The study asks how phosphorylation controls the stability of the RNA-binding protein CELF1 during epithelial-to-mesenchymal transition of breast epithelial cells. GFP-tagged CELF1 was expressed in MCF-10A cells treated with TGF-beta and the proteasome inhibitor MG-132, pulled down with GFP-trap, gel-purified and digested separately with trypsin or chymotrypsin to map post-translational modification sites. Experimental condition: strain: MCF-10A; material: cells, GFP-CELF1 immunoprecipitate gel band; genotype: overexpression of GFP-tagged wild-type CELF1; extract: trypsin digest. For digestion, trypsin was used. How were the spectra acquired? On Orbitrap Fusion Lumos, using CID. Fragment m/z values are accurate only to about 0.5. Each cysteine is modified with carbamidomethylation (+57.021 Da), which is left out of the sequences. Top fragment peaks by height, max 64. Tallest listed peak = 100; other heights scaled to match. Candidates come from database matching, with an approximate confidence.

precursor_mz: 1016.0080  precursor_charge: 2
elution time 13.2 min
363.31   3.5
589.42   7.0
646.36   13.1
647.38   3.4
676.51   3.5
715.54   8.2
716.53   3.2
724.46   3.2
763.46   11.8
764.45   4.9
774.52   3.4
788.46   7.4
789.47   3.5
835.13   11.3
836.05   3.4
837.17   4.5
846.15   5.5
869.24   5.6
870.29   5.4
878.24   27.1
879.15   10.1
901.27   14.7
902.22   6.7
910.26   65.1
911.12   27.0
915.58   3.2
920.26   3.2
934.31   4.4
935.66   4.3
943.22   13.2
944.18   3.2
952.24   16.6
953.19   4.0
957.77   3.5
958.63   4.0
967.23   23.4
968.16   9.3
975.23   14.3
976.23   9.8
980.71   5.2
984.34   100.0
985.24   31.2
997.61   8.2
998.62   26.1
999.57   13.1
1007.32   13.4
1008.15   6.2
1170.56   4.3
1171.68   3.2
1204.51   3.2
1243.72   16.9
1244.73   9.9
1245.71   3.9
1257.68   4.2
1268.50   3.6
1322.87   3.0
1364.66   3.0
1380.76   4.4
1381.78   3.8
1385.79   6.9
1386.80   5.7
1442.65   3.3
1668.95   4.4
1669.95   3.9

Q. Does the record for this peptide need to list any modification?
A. Yes, list oxidation on M5.

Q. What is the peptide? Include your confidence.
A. VLPGM(+15.99)HHPIQMKPADSEK
How sure: 98%

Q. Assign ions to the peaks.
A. 910.26 y16^2+, 998.62 b9, 1243.72 y11, 901.27 y16-18^2+, 1007.32 p-18^2+, 943.22 b17^2+, 999.57 b9 isotope, 646.36 y6, 835.13 b15^2+, 1244.73 y11 isotope, 788.46 b7, 1385.79 b12, 1386.80 b12 isotope, 980.71 b9-18, 1380.76 y12, 1668.95 b15, 1257.68 b11, 1669.95 b15 isotope, 1381.78 y12 isotope, 363.31 y3, 789.47 b7 isotope, 774.52 y7, 647.38 y6 isotope

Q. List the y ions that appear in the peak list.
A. y3, y6, y7, y11, y12 and y16.

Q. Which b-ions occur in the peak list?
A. b7, b9, b11, b12, b15 and b17.

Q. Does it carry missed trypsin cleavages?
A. It has none.

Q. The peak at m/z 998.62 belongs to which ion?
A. m/z 998.62 is identified as b9, representing the first 9 residues (VLPGMHHPI), charge 1+.